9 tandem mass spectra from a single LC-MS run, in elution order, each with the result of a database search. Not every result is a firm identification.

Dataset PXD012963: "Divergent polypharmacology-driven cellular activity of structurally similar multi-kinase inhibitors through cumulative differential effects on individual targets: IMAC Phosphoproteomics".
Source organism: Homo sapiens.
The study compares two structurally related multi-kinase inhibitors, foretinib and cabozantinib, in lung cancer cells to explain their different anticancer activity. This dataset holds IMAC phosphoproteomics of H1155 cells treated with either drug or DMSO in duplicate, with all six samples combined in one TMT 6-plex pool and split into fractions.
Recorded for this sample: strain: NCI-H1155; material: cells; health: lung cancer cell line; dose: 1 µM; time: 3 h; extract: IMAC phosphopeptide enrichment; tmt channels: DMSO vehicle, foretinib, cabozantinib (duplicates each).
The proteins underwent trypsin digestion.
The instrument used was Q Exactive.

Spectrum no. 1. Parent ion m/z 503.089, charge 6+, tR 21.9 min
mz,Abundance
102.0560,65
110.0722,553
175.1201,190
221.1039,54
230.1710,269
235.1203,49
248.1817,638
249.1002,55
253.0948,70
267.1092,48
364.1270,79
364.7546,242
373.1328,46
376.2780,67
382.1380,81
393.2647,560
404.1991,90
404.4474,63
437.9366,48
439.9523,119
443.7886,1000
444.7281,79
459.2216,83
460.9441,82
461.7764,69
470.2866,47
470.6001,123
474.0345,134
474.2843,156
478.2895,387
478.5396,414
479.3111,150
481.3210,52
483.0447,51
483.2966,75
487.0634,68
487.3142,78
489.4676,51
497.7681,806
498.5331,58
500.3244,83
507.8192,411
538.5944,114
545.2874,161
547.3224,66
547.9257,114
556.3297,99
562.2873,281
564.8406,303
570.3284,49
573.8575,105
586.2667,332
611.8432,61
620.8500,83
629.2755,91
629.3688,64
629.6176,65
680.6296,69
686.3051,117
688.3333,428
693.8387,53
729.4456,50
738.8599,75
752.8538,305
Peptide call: TK(+229.16)FASDDEHDEHDENGATGPVK(+229.16)R
Reliability: 0.99
PTMs: a TMT 6/10/11-plex tag on K2 and a TMT 6/10/11-plex tag on K22 | From protein: Lupus La protein (SSB, P05455)
Fragment assignments:
m/z 102.0560: immonium E
m/z 110.0722: immonium H
m/z 175.1201: y1
m/z 230.1710: intact tag
m/z 253.0948: internal-HD
m/z 364.1270: internal-DEH-H2O
m/z 364.7546: y4++
m/z 382.1380: internal-DEH
m/z 393.2647: y5++
m/z 443.7886: y6++
m/z 459.2216: b10+++
m/z 479.3111: y7++
m/z 497.7681: b7++
m/z 507.8192: y8++
m/z 547.9257: b12+++
m/z 556.3297: y9-NH3++
m/z 562.2873: b8++
m/z 564.8406: y9++
m/z 586.2667: b13+++
m/z 620.8500: y10-NH3++
m/z 629.2755: b14+++
m/z 629.3688: y10++
m/z 686.3051: b16+++
m/z 688.3333: b10++
m/z 752.8538: b11++

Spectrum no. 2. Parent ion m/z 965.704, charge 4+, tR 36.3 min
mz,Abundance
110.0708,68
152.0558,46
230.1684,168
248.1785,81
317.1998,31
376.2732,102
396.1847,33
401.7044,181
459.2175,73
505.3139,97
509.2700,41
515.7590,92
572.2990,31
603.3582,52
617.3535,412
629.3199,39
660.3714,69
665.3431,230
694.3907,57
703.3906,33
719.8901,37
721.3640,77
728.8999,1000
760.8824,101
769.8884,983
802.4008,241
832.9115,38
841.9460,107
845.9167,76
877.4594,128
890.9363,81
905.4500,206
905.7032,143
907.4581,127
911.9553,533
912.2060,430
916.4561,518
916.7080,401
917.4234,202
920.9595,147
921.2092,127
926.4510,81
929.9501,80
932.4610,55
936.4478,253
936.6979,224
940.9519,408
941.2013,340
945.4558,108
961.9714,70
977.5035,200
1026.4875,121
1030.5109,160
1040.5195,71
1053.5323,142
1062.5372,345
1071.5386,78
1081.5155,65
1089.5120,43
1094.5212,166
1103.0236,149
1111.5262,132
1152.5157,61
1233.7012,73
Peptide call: [+229.1629]-STLESEK[+229.1629]PGS[+79.9663]PEAAETS[+79.9663]PPSNIIDHC[+58.0055]EK[+229.1629] as its M+1 isotope
Reliability: 0.65
Other candidates: [+229.1629]-STLESEK[+229.1629]PGS[+79.9663]PEAAETSPPS[+79.9663]NIIDHC[+58.0055]EK[+229.1629] as its M+1 isotope (0.15); [+229.1629]-STLESEK[+229.1629]PGS[+79.9663]PEAAET[+79.9663]SPPSNIIDHC[+58.0055]EK[+229.1629] as its M+1 isotope (0.05)
From protein: Remodeling and spacing factor 1 (RSF1, Q96T23)
Fragment assignments for the first candidate:
m/z 110.0708: immonium H
m/z 230.1684: intact tag
m/z 317.1998: b1
m/z 376.2732: y1
m/z 396.1847: internal-PPSN
m/z 505.3139: y2
m/z 509.2700: internal-PPSNI
m/z 617.3535: b7++
m/z 660.3714: b4
m/z 694.3907: b9++
m/z 728.8999: b10-H3PO4++
m/z 841.9460: b12-H3PO4++
m/z 877.4594: b13-H3PO4++
m/z 890.9363: b12++
m/z 926.4510: b13++
m/z 940.9519: parent-H3PO4++++
m/z 941.2013: parent-H3PO4++++ isotope
m/z 961.9714: b14++
m/z 977.5035: b15-H3PO4++
m/z 1026.4875: b15++
m/z 1111.5262: b17-H3PO4++
m/z 1233.7012: b7

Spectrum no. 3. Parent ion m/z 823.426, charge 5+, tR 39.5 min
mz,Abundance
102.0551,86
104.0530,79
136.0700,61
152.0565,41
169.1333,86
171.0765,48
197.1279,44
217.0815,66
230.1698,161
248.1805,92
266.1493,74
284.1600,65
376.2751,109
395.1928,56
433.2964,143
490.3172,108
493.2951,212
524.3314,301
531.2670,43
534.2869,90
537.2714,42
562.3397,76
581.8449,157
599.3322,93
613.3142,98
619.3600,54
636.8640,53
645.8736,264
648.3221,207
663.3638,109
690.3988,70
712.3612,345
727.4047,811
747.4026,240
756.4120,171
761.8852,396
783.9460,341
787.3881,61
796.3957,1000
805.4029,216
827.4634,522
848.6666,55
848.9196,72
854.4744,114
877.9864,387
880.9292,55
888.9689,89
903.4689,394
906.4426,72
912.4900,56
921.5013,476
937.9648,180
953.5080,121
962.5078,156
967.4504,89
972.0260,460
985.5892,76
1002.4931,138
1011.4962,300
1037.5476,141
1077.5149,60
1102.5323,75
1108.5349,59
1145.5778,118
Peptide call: (+229.16)-SGK(+229.16)QGS(+79.97)PDQVSPVSEM(+15.99)TSTSLYQDK(+229.16)QEGK(+229.16) as its M+2 isotope
Reliability: 0.85
Other candidates: (+229.16)-S(+79.97)GK(+229.16)QGSPDQVSPVSEM(+15.99)TSTSLYQDK(+229.16)QEGK(+229.16) as its M+2 isotope (0.15)
PTMs: a TMT 6/10/11-plex tag on the N-terminus, a TMT 6/10/11-plex tag on K3, phosphorylation on S6, oxidation on M16, a TMT 6/10/11-plex tag on K25 and a TMT 6/10/11-plex tag on K29 | From protein: Microtubule-associated protein 1B (MAP1B, P46821)
Fragment assignments for the first candidate:
m/z 102.0551: immonium E
m/z 104.0530: immonium M
m/z 169.1333: internal-PV-CO
m/z 197.1279: internal-PV
m/z 217.0815: internal-SE
m/z 230.1698: intact tag
m/z 266.1493: internal-VSP-H2O
m/z 284.1600: internal-VSP
m/z 376.2751: y1
m/z 433.2964: y2
m/z 493.2951: b6-H3PO4++
m/z 524.3314: y5++
m/z 562.3397: y3
m/z 581.8449: y6++
m/z 599.3322: b8-H3PO4++
m/z 636.8640: y7-H2O++
m/z 645.8736: y7++
m/z 648.3221: b8++
m/z 663.3638: b9-H3PO4++
m/z 690.3988: y4
m/z 727.4047: y8++
m/z 756.4120: b11-H3PO4++
m/z 761.8852: b10++
m/z 783.9460: y9++
m/z 796.3957: b11-H2O++
m/z 805.4029: b11++
m/z 827.4634: y10++
m/z 854.4744: b13-H3PO4++
m/z 877.9864: y11++
m/z 903.4689: b13++
m/z 912.4900: y12-H2O++
m/z 921.5013: y12++
m/z 937.9648: b14-H2O++
m/z 962.5078: b15-H3PO4++
m/z 972.0260: y13++
m/z 985.5892: b6-H3PO4
m/z 1002.4931: b15-H2O++
m/z 1011.4962: b15++

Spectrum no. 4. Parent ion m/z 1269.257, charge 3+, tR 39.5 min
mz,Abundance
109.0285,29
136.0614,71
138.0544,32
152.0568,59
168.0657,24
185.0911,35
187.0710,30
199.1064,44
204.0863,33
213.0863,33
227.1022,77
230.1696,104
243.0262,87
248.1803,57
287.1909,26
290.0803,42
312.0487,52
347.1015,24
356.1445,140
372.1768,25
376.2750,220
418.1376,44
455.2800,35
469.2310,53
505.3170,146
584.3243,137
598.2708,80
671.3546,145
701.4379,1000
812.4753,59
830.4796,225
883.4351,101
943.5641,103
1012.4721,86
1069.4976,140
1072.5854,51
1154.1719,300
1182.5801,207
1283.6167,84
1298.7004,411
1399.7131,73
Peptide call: [+229.1629]-GPAESPDEGITTTEGEGEC[+58.0055]EQTPEELEPVEK[+229.1629] as its M+2 isotope
Reliability: 0.85
Other candidates: something else (0.15)
From protein: Microtubule-associated protein 1B (MAP1B, P46821)
Fragment assignments:
m/z 185.0911: internal-SP
m/z 187.0710: internal-EG
m/z 199.1064: internal-TP
m/z 213.0863: internal-PD
m/z 227.1022: internal-PE
m/z 230.1696: intact tag
m/z 287.1909: b1
m/z 356.1445: internal-PEE
m/z 372.1768: internal-EEL
m/z 376.2750: y1
m/z 455.2800: b3
m/z 469.2310: internal-PEEL
m/z 505.3170: y2
m/z 584.3243: b4
m/z 598.2708: internal-PEELE
m/z 671.3546: b5
m/z 701.4379: y4
m/z 812.4753: y5-H2O
m/z 830.4796: y5
m/z 883.4351: b7
m/z 943.5641: y6
m/z 1012.4721: b8
m/z 1069.4976: b9
m/z 1182.5801: b10
m/z 1283.6167: b11
m/z 1298.7004: y9

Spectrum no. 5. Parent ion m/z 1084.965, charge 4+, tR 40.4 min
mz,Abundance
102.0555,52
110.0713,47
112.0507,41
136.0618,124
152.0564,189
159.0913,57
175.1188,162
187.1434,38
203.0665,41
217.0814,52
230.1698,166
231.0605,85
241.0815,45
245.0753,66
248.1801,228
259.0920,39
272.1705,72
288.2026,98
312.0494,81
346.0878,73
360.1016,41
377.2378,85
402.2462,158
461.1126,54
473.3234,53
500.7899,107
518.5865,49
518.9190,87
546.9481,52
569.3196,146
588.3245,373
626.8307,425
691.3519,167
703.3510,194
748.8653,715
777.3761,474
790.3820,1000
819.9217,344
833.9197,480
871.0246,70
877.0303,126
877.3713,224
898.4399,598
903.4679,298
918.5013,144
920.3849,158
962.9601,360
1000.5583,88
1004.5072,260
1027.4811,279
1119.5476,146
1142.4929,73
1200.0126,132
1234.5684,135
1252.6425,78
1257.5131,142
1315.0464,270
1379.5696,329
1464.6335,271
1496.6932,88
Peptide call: (+229.16)-SRTVAQQHDEDGIEEEDDDDDEIDDDDTISDWNLR as its M+2 isotope
Reliability: 0.99
PTMs: a TMT 6/10/11-plex tag on the N-terminus | From protein: Transportin-1 (TNPO1, Q92973)
Fragment assignments:
m/z 102.0555: immonium E
m/z 110.0713: immonium H
m/z 159.0913: immonium W
m/z 175.1188: y1
m/z 203.0665: internal-SD
m/z 217.0814: internal-DT
m/z 230.1698: intact tag
m/z 231.0605: internal-DD
m/z 241.0815: internal-EE-H2O
m/z 245.0753: internal-DE
m/z 259.0920: internal-EE
m/z 288.2026: y2
m/z 346.0878: internal-DDD
m/z 360.1016: internal-DED
m/z 402.2462: y3
m/z 461.1126: internal-DDDD
m/z 500.7899: b7++
m/z 518.5865: b12+++
m/z 518.9190: b12+++ isotope
m/z 569.3196: b8++
m/z 588.3245: y4
m/z 626.8307: b9++
m/z 691.3519: b10++
m/z 703.3510: y5
m/z 748.8653: b11++
m/z 777.3761: b12++
m/z 790.3820: y6
m/z 833.9197: b13++
m/z 877.0303: b21+++
m/z 877.3713: b21+++ isotope
m/z 898.4399: b14++
m/z 903.4679: y7
m/z 962.9601: b15++
m/z 1004.5072: y8
m/z 1027.4811: b16++
m/z 1119.5476: y9
m/z 1200.0126: b19++
m/z 1234.5684: y10
m/z 1252.6425: b9
m/z 1315.0464: b21++
m/z 1379.5696: b22++
m/z 1464.6335: y12

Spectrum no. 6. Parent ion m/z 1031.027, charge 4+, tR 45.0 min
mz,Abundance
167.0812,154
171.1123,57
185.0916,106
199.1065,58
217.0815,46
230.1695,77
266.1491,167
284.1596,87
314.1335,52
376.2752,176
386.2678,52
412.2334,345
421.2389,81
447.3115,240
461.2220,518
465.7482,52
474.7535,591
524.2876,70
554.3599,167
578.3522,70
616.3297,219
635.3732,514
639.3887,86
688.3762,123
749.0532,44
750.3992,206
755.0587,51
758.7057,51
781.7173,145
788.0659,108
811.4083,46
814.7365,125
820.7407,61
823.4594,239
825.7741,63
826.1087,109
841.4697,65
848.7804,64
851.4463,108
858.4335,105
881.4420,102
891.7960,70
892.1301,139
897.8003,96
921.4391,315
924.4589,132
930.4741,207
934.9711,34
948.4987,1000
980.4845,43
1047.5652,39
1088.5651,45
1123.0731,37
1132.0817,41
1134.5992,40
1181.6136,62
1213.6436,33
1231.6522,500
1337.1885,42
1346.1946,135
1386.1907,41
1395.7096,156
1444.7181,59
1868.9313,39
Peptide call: [+229.1629]-RVS[+79.9663]GPDPK[+229.1629]PGSNC[+58.0055]SPAQSVLSEVPSVPTN[+0.9840]GMAK[+229.1629] as its M+1 isotope
Reliability: 0.90
From protein: Ubiquitin-like modifier-activating enzyme 1 (UBA1, P22314)
Fragment assignments:
m/z 167.0812: internal-SP-H2O
m/z 171.1123: internal-PT-CO
m/z 185.0916: internal-SP
m/z 199.1065: internal-PT
m/z 217.0815: internal-SE
m/z 230.1695: intact tag
m/z 266.1491: internal-VPS-H2O
m/z 284.1596: internal-VPS
m/z 314.1335: internal-PTN[+0.9840]
m/z 376.2752: y1
m/z 386.2678: b1
m/z 412.2334: b6-H3PO4++
m/z 447.3115: y2
m/z 461.2220: b6++
m/z 465.7482: y7-H2O++
m/z 474.7535: y7++
m/z 524.2876: y8++
m/z 554.3599: b3-H3PO4
m/z 578.3522: y3
m/z 616.3297: y10++
m/z 635.3732: y4
m/z 639.3887: b8-H3PO4++
m/z 688.3762: b8++
m/z 750.3992: y5
m/z 823.4594: b6-H3PO4
m/z 851.4463: y6
m/z 921.4391: b6
m/z 948.4987: y7
m/z 1047.5652: y8
m/z 1134.5992: y9
m/z 1213.6436: y10-H2O
m/z 1231.6522: y10

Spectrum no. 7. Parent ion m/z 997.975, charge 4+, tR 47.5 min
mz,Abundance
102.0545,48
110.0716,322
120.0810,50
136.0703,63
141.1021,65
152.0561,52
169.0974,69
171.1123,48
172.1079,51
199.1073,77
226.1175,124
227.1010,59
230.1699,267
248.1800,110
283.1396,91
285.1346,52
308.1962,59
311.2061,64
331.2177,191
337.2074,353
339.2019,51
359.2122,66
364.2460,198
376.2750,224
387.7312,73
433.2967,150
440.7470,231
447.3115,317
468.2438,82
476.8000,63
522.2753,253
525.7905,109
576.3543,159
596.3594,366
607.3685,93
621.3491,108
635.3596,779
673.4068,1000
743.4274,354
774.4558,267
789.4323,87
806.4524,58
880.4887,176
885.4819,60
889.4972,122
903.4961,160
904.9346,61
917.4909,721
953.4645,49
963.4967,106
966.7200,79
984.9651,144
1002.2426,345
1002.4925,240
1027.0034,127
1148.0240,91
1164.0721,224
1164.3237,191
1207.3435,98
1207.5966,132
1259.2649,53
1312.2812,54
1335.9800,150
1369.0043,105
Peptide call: (+229.16)-EYIPGQPPLS(+79.97)QSSDSS(+79.97)PTRNSEPAGLETPEAK(+229.16) as its M+1 isotope
Reliability: 0.15
Other candidates: (+229.16)-EYIPGQPPLSQSS(+79.97)DSS(+79.97)PTRNSEPAGLETPEAK(+229.16) as its M+1 isotope (0.15); (+229.16)-EYIPGQPPLSQS(+79.97)SDSS(+79.97)PTRNSEPAGLETPEAK(+229.16) as its M+1 isotope (0.15); (+229.16)-EYIPGQPPLSQSSDS(+79.97)S(+79.97)PTRNSEPAGLETPEAK(+229.16) as its M+1 isotope (0.10); something else (0.45)
Fragment assignments for the first candidate:
m/z 102.0545: immonium E
m/z 141.1021: internal-PA-CO
m/z 169.0974: internal-PA
m/z 171.1123: internal-GL
m/z 199.1073: internal-PT
m/z 226.1175: internal-QP
m/z 227.1010: internal-EP
m/z 230.1699: intact tag
m/z 283.1396: internal-PGQ
m/z 308.1962: internal-PPL
m/z 331.2177: a1
m/z 337.2074: y4++
m/z 339.2019: internal-PAGL
m/z 359.2122: b1
m/z 376.2750: y1
m/z 387.7312: y5++
m/z 447.3115: y2
m/z 468.2438: internal-PAGLE
m/z 522.2753: b2
m/z 576.3543: y3
m/z 607.3685: a3
m/z 621.3491: y10++
m/z 635.3596: b3
m/z 673.4068: y4
m/z 774.4558: y5
m/z 789.4323: b5
m/z 885.4819: y6-H2O
m/z 889.4972: a6
m/z 903.4961: y6
m/z 917.4909: b6

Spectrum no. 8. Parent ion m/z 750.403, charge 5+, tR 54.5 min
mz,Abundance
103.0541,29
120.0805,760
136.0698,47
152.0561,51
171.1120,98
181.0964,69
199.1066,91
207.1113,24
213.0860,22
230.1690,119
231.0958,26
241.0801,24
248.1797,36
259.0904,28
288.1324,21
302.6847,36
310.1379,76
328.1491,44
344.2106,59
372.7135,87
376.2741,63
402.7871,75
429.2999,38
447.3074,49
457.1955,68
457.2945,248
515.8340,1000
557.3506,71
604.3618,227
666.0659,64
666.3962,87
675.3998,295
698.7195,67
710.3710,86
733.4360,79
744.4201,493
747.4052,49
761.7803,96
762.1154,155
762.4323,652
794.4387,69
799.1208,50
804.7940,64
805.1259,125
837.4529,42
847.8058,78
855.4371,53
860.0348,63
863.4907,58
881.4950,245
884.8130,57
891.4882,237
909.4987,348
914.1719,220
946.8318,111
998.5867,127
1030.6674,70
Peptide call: (+229.16)-NLFASFPTEESSINYTFK(+229.16)T(+79.97)PEK(+229.16)AK(+229.16) as its M+2 isotope
Reliability: 0.90
PTMs: a TMT 6/10/11-plex tag on the N-terminus, a TMT 6/10/11-plex tag on K18, phosphorylation on T19, a TMT 6/10/11-plex tag on K22 and a TMT 6/10/11-plex tag on K24 | From protein: E3 SUMO-protein ligase RanBP2 (RANBP2, P49792)
Fragment assignments:
m/z 120.0805: immonium F
m/z 171.1120: internal-PT-CO
m/z 181.0964: internal-PT-H2O
m/z 199.1066: internal-PT
m/z 213.0860: internal-TE-H2O
m/z 230.1690: intact tag
m/z 231.0958: internal-TE
m/z 241.0801: internal-EE-H2O
m/z 259.0904: internal-EE
m/z 310.1379: internal-PTE-H2O
m/z 328.1491: internal-PTE
m/z 344.2106: b1
m/z 376.2741: y1
m/z 402.7871: y3++
m/z 429.2999: a2
m/z 447.3074: y2
m/z 457.2945: b2
m/z 515.8340: y5++
m/z 557.3506: y6-H3PO4++
m/z 604.3618: b3
m/z 675.3998: b4
m/z 698.7195: y11+++
m/z 744.4201: b5-H2O
m/z 762.4323: b5
m/z 794.4387: y14+++
m/z 837.4529: y15+++
m/z 860.0348: y9-H3PO4++
m/z 891.4882: b6-H2O
m/z 909.4987: b6
m/z 998.5867: y11-H3PO4++
m/z 1030.6674: y5

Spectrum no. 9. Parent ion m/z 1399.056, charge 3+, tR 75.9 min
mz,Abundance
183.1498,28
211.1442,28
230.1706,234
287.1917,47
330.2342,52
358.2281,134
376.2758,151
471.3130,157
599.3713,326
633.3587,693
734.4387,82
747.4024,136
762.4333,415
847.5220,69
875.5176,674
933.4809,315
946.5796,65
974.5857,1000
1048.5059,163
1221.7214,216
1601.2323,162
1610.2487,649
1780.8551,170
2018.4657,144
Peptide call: [+229.1629]-GALQYLVPILTQTLTK[+229.1629]QDENDDDDDWNPC[+58.0055]K[+229.1629] as its M+1 isotope
Reliability: 0.75
Other candidates: [+229.1629]-GALQYLVPILTQTLTK[+229.1629]QDEN[+0.9840]DDDDDWNPC[+58.0055]K[+229.1629] (0.05); [+229.1629]-GALQYLVPILTQTLTK[+229.1629]QDENDDDDDWN[+0.9840]PC[+58.0055]K[+229.1629] (0.05)
From protein: Importin subunit beta-1 (KPNB1, Q14974)
Fragment assignments for the first candidate:
m/z 183.1498: internal-PI-CO
m/z 211.1442: internal-PI
m/z 230.1706: intact tag
m/z 287.1917: b1
m/z 330.2342: a2
m/z 358.2281: b2
m/z 376.2758: y1
m/z 471.3130: b3
m/z 599.3713: b4
m/z 734.4387: a5
m/z 762.4333: b5
m/z 847.5220: a6
m/z 875.5176: b6
m/z 974.5857: b7
m/z 1221.7214: b18++